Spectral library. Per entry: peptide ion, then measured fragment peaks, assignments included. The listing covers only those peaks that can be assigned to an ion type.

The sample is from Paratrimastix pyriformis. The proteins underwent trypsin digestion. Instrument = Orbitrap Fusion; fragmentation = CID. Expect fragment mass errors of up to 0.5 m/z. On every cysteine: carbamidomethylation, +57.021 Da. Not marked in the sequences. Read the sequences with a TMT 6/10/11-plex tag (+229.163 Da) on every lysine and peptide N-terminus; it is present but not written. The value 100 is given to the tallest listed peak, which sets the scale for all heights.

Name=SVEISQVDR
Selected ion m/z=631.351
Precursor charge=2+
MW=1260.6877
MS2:
x=273.18 y=6 y2-NH3
x=289.29 y=3 a1
x=290.18 y=2 y2
x=317.25 y=16 b1
x=372.21 y=5 y3-NH3
x=388.31 y=5 a2
x=389.21 y=5 y3
x=398.21 y=3 b2-H2O
x=416.28 y=12 b2
x=527.29 y=6 b3-H2O
x=545.33 y=54 b3
x=546.24 y=3 b3+i
x=587.24 y=4 y5-NH3
x=604.22 y=13 y5
x=622.36 y=76 prec-H2O^2
x=658.33 y=32 b4
x=717.33 y=41 y6
x=718.16 y=2 y6+i
x=727.47 y=4 b5-H2O
x=745.46 y=16 b5
x=828.50 y=3 y7-H2O
x=845.53 y=4 a6
x=846.35 y=17 y7
x=855.62 y=9 b6-H2O
x=873.47 y=30 b6
x=945.52 y=21 y8
x=972.60 y=19 b7
x=1069.58 y=5 b8-H2O
x=1087.67 y=100 b8
Estimated confidence: 0.99

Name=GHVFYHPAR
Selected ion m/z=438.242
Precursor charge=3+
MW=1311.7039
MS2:
x=175.16 y=34 y1
x=212.73 y=6 b2^2
x=240.61 y=19 y4^2
x=262.29 y=22 b3^2
x=322.02 y=47 y5^2
x=335.86 y=44 b4^2
x=343.22 y=100 y3
x=395.89 y=30 y6^2
x=406.17 y=11 b2-H2O
x=417.19 y=66 b5^2
x=424.26 y=62 b2
x=425.25 y=11 b2+i
x=480.19 y=47 y4
x=481.21 y=12 y4+i
x=485.74 y=36 b6^2
x=523.26 y=41 b3
x=524.18 y=9 b3+i
x=643.35 y=54 y5
x=644.52 y=10 y5+i
x=670.33 y=27 b4
x=790.37 y=18 y6
Estimated confidence: 0.99

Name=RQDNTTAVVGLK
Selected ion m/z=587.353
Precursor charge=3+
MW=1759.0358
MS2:
x=315.12 y=28 b3^2
x=376.24 y=25 y1
x=473.34 y=14 b6^2
x=489.35 y=17 y2
x=508.79 y=48 b7^2
x=546.39 y=95 y3
x=547.46 y=10 y3+i
x=558.32 y=100 b8^2
x=566.15 y=8 y9^2
x=607.88 y=65 b9^2
x=629.16 y=8 b3
x=636.42 y=35 b10^2
x=645.37 y=46 y4
x=646.26 y=6 y4+i
x=692.93 y=20 b11^2
x=744.19 y=11 y5
x=815.57 y=5 y6
x=1016.40 y=8 b7
x=1115.50 y=6 b8
x=1131.70 y=6 y9
Estimated confidence: 0.99

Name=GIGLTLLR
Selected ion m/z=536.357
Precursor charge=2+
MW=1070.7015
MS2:
x=158.12 y=6 y1-NH3
x=175.20 y=34 y1
x=271.13 y=15 y2-NH3
x=287.20 y=14 b1
x=372.31 y=16 a2
x=400.24 y=20 b2
x=401.25 y=4 y3
x=457.30 y=17 b3
x=527.32 y=61 prec-H2O^2
x=570.37 y=23 b4
x=571.39 y=7 b4+i
x=615.33 y=5 y5
x=653.33 y=32 b5-H2O
x=671.33 y=58 b5
x=756.50 y=6 a6
x=766.48 y=14 b6-H2O
x=784.50 y=100 b6
x=897.51 y=73 b7
Estimated confidence: 0.99

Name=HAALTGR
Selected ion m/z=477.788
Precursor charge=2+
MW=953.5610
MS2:
x=175.24 y=7 y1
x=316.22 y=6 y3-NH3
x=339.16 y=9 a1
x=367.29 y=36 b1
x=438.20 y=18 b2
x=446.20 y=61 y4
x=468.90 y=100 prec-H2O^2
x=509.16 y=18 b3
x=517.33 y=22 y5
x=588.20 y=52 y6
x=589.24 y=11 y6+i
x=622.39 y=26 b4
x=723.42 y=11 b5
x=780.35 y=12 b6
Estimated confidence: 0.99